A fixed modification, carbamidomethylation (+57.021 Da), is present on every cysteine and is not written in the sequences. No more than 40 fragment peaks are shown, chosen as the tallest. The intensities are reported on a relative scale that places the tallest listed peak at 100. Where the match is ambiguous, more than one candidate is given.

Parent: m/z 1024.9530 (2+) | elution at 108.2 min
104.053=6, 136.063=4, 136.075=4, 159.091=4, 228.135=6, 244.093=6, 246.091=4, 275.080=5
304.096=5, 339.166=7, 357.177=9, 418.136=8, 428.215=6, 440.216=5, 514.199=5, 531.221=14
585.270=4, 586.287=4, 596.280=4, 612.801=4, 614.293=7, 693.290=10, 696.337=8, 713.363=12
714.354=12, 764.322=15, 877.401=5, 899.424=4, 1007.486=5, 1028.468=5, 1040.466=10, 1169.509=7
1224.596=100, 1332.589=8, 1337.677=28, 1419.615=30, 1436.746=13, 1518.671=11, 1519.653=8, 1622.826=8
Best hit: DGMNLVSYEYIACQEEK
Confidence: 99%
Other contenders: none found
Modified residues: only the fixed ones
Monoisotopic mass: 2047.8867 Da
Intensity explained: 34%
Backbone bonds with an ion: 10 of 16
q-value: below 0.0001
Stretches of unproven order: D1-M3, C13-K17
Peak annotations:
imm M: 104.053
imm Y: 136.075
b3+: 304.096
b4+: 418.136
b5-NH3+: 514.199
b5+: 531.221
y9++: 585.270
y5+: 693.290
y6+: 764.322
y7+: 877.401
y8+: 1040.466
y9+: 1169.509
y10+: 1332.589
y11+: 1419.615
y12+: 1518.671

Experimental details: Peptides were produced with trypsin as the protease. Fragment ions were generated by HCD.